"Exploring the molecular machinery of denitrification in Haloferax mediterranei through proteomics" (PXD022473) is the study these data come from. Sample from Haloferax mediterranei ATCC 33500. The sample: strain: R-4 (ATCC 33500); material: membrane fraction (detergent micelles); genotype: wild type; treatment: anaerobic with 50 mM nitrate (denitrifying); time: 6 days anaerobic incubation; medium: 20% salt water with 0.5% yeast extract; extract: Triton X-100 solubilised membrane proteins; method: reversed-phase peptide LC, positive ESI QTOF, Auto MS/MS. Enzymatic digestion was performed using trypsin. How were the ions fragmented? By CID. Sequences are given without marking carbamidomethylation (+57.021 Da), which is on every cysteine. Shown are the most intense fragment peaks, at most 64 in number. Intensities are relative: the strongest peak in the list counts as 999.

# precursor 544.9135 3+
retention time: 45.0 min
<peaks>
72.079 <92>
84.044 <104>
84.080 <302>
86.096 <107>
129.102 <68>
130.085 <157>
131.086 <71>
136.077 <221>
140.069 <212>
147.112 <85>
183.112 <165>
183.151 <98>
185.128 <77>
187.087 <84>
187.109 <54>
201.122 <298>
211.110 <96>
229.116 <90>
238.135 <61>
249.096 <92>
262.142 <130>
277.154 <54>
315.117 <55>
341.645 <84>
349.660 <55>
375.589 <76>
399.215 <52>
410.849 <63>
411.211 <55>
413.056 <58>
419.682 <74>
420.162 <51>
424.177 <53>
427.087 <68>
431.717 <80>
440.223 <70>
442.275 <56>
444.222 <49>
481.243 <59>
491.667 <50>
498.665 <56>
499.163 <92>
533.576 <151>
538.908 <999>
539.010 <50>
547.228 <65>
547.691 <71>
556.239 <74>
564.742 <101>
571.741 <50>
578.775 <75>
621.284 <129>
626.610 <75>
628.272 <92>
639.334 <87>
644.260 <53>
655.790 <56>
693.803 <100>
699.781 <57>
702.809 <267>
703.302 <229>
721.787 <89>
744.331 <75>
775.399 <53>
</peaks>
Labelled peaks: 72.079 Imm-V; 84.044 Imm-E-H2O; 84.080 Imm-K-NH3; 86.096 Imm-L/I; 129.102 y1-H2O; 130.085 y1-NH3; 136.077 Imm-Y; 147.112 y1; 201.122 a2; 211.110 b2-H2O; 229.116 b2; 262.142 y2; 277.154 YI internal; 538.908 p-H2O+++; 564.742 y9++; 621.284 y10++; 639.334 y5; 693.803 y11-H2O++; 702.809 y11++
Candidates, best first:
1. EVYIGQHELYTDK plus a calcium ion in place of two protons (+37.947 Da), site not determined (0.90)
Protein match: Copper-containing nitrite reductase (aniA, I3R6L2) | Position in protein: 201-213 | Taxon: Haloferax mediterranei | Observed mass: 1631.719 Da